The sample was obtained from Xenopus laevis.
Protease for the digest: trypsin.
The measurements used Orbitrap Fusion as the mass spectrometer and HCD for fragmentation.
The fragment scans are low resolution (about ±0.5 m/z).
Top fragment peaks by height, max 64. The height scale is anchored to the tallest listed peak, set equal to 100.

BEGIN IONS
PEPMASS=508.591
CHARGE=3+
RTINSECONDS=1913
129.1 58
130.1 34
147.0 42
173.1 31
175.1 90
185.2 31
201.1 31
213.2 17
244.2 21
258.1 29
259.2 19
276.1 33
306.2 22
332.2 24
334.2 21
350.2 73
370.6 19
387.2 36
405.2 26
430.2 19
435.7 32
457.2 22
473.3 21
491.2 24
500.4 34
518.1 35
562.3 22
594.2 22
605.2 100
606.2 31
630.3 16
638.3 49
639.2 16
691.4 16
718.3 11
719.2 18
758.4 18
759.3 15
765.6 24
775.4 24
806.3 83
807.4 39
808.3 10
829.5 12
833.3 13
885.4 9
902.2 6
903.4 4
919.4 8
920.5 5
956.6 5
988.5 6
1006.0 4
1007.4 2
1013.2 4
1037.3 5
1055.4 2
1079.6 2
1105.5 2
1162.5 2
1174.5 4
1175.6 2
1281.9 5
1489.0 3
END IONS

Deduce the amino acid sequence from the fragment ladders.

The precursor has m/z 508.591 and charge 3+, which gives a neutral mass of 1522.751 Da.

y series (read from the C-terminus; start 19.018, water plus a proton):
y1 147.0: +128.0 = K/Q
y2 276.1: +129.1 = E
y3 405.2: +129.1 = E
y4 518.1: +112.9 = L/I
y5 605.2: +87.1 = S
y6 718.3: +113.1 = L/I
y7 833.3: +115.0 = D
y ion 1174.5: +341.2 = an unassigned stretch
Gap from the last y ion to MH+: 349.3 = a gap, perhaps W + Y

b series (read from the N-terminus; start 1.007, a proton):
b2 213.2: +212.2 = a gap, perhaps D + P, or L/I + V
b3 350.2: +137.0 = H
b5 562.3: +212.1 = a gap, perhaps D + P, or L/I + V
b6 691.4: +129.1 = E
b7 806.3: +114.9 = D
b8 919.4: +113.1 = L/I

From these steps alone: (212.2 Da)H(212.1 Da)EDLSLEE(K/Q). I and L are not distinguished.

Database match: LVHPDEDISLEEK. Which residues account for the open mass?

212.2: LV, 212.152 by calculation
212.1: PD, 212.080 by calculation
Peptide mass: 1522.752 Da (calculated).

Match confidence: 99%
Explained peaks: 129.1 = y1-H2O, 147.0 = y1, 185.2 = a2, 213.2 = b2, 258.1 = y2-H2O, 276.1 = y2, 332.2 = b3-H2O, 350.2 = b3, 405.2 = y3, 430.2 = b4-NH3, 518.1 = y4, 562.3 = b5, 605.2 = y5, 606.2 = y5 isotope, 691.4 = b6, 718.3 = y6, 806.3 = b7, 807.4 = b7 isotope, 833.3 = y7, 919.4 = b8, 920.5 = b8 isotope, 988.5 = b9-H2O, 1174.5 = y10, 1175.6 = y10 isotope